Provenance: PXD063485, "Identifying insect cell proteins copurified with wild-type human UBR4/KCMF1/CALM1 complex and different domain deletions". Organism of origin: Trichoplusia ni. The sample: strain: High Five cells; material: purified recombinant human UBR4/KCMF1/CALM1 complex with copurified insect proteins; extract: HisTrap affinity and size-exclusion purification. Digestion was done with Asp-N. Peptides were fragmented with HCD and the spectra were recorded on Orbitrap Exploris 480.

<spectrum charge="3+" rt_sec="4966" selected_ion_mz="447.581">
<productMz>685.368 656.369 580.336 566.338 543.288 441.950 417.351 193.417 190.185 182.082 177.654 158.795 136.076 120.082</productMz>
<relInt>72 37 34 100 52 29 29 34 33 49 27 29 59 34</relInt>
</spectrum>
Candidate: DARLSLVRTFY, fairly confident, 90%
Mods: none; Formula: C61H97N17O17; Monoisotopic mass: 1339.7248 Da; Share of listed intensity explained: 54%; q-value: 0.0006; Source protein: Cytoplasmic dynein 1 intermediate chain isoform X1 (LOC113501446, A0A7E5WDY2); Taxon: Trichoplusia ni; Stretches of unproven order: D1-S5, V7-F10
Interpreted peaks: y_5+ at 685.37, imm(Y) at 136.08, b_5+ at 543.29, y_1+ at 182.08, b_6+ at 656.37, imm(F) at 120.08, b_10++ at 580.34